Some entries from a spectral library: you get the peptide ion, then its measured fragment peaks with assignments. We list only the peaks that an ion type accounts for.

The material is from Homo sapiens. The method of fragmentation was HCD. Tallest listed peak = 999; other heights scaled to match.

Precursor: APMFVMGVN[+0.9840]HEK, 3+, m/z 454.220
104.053	999	imm. M
110.072	122	imm. H
120.081	818	imm. F
129.103	406	y1-H2O
130.087	244	y1-NH3
141.103	477	a2
147.113	481	y1
169.098	286	b2
201.106	341	PM-CO internal
207.114	394	y3++
219.150	240	FV-CO internal
225.099	174	N[+0.9840]H-CO internal
229.101	359	PM internal
247.144	149	FV internal
253.093	103	N[+0.9840]H internal
258.145	150	y2-H2O
264.625	103	y4++
267.110	56	HE internal
276.156	148	y2
279.117	228	MF internal
282.127	50	b3-H2O
300.138	134	b3
376.170	456	PMF internal
378.183	113	MFV internal
382.134	104	N[+0.9840]HE internal
409.182	53	GVN[+0.9840]H internal
413.215	511	y3
419.212	91	a4
447.203	155	b4
448.218	519	precursor-H2O+++
475.239	368	PMFV internal
510.233	278	y4-H2O
518.283	165	a5
528.242	912	y4
546.277	304	b5
627.308	133	y5
666.320	220	y6-H2O
684.332	805	y6
797.357	113	y7-H2O
815.372	424	y7
914.441	151	y8
1061.505	94	y9
Confidence: 99%